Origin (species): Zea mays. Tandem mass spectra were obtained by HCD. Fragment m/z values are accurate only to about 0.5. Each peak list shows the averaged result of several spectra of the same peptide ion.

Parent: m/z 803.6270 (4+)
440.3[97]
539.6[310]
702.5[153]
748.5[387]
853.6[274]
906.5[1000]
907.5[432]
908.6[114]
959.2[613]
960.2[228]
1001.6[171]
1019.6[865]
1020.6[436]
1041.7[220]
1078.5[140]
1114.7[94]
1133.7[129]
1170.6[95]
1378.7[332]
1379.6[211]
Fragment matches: 748.5 y7, 906.5 y9, 1019.6 y10, 1078.5 b10, 539.6 b10++, 1378.7 b12, 959.2 b17++, 1001.6 y10-H2O, 1114.7 y11-H2O, 1041.7 y28-H2O+++, 440.3 a5, 907.5 y9 13C, 1020.6 y10 13C, 1379.6 b12 13C
Possible identities:
1) AHSGDVHC(cam)VDWNPLDVNYILTGSADNSVR (confidence 90%)
Mods: carbamidomethylation on C8
Elemental formula: C137H207N41O47S
Calculated monoisotopic mass: 3210.4789 Da
Share of listed intensity explained: 84%